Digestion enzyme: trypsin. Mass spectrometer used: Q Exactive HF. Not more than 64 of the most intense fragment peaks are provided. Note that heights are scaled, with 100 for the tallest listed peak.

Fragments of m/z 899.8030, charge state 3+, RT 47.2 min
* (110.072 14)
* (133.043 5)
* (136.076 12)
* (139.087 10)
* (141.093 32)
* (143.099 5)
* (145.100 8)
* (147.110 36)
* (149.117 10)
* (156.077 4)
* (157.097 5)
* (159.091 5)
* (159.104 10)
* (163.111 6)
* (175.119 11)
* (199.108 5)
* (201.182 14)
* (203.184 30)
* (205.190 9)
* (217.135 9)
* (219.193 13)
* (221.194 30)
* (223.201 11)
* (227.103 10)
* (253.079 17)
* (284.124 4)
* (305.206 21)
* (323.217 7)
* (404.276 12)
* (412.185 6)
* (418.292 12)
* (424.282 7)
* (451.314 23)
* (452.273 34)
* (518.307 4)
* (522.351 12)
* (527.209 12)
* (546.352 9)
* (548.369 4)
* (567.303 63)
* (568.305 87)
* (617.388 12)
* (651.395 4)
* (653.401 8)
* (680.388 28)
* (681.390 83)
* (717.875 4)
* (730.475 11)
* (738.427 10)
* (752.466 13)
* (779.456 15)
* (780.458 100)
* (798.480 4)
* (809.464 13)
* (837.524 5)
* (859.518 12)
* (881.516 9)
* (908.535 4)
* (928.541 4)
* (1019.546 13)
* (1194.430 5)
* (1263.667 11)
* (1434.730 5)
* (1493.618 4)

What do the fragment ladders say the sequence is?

Precursor m/z 899.8030, charge 3+, neutral mass 2696.387 Da.

y ladder (C-terminus first), start = water + proton (19.018):
y1 451.314: +432.296 = K(+304.21)
y2 522.351: +71.037 = A
y3 651.395: +129.044 = E
y4 738.427: +87.032 = S
y5 809.464: +71.037 = A
y6 908.535: +99.071 = V
y? 1434.730: +526.195 = a stretch of undetermined residues
Gap from the last y ion to MH+: 1262.66 = a stretch of undetermined residues

For the b series, read from the N-terminus and start from a proton (1.007):
b1 418.292: +417.285 = L/I with the terminal +304.21
b2 546.352: +128.060 = Q
b3 617.388: +71.036 = A
b4 730.475: +113.087 = L/I
b5 859.518: +129.043 = E
b6 1019.546: +160.028 = C(+57.02)
b8 1263.667: +244.121 = possibly F + P, or L/I + M

Reading, N- to C-terminus: (itraq8)-LQALEC(cam)(244.121 Da)(526.195 Da)VASEAK(itraq8) (unresolved stretches are given as masses). L = Leu or Ile.

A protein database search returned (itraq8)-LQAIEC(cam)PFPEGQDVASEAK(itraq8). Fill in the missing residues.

PF accounts for the 244.121 gap (calc. 244.121).
PEGQD accounts for the 526.195 gap (calc. 526.202).
Whole peptide: calculated 2696.394 Da, measured 2696.387.

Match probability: 99%
Fragment annotation:
  133.04 Imm-C(cam)
  284.12 int(PEG)
  418.29 b1
  451.31 y1
  522.35 y2
  527.21 int(PEGQD)
  546.35 b2
  567.30 y8-H2O^2
  617.39 b3
  651.40 y3
  717.88 y11^2
  730.48 b4
  738.43 y4
  809.46 y5
  859.52 b5
  908.54 y6
  1019.55 b6
  1263.67 b8
  1434.73 y11